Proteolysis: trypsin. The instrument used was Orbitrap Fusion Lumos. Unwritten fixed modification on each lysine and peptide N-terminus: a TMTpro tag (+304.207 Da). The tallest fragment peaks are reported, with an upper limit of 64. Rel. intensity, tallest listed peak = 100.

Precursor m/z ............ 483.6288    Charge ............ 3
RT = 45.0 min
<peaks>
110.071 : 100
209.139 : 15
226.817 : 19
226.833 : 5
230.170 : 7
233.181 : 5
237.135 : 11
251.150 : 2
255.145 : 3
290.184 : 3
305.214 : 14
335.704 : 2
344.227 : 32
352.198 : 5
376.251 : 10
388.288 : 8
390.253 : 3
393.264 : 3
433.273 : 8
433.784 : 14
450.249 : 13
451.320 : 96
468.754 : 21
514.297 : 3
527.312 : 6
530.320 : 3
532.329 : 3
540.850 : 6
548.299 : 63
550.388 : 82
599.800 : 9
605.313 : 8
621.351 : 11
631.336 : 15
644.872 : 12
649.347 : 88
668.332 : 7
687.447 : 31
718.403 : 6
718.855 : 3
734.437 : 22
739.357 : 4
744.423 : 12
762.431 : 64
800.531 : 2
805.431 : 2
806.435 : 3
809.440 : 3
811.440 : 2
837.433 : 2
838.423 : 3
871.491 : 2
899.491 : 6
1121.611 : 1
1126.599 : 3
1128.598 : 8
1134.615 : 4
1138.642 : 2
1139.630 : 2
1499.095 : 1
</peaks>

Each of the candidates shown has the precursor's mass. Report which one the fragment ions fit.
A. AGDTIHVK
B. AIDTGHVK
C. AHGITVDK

Answer A: AGDTIHVK. The b and y ion matches total 12 for A, 8 for B and 2 for C.

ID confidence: 0.99
Peak assignments: {"imm(H)": 110.07, "internal HV-28": 209.14, "internal HV": 237.14, "internal IH": 251.15, "intact tag": 305.21, "y3(2+)": 344.23, "internal TIH": 352.20, "b1": 376.25, "b2": 433.27, "b6(2+)": 450.25, "y1": 451.32, "b3": 548.30, "y2": 550.39, "a4": 621.35, "b4-18": 631.34, "b4": 649.35, "y3": 687.45, "a5": 734.44, "b5-18": 744.42, "b5": 762.43, "y4": 800.53, "a6": 871.49, "b6": 899.49}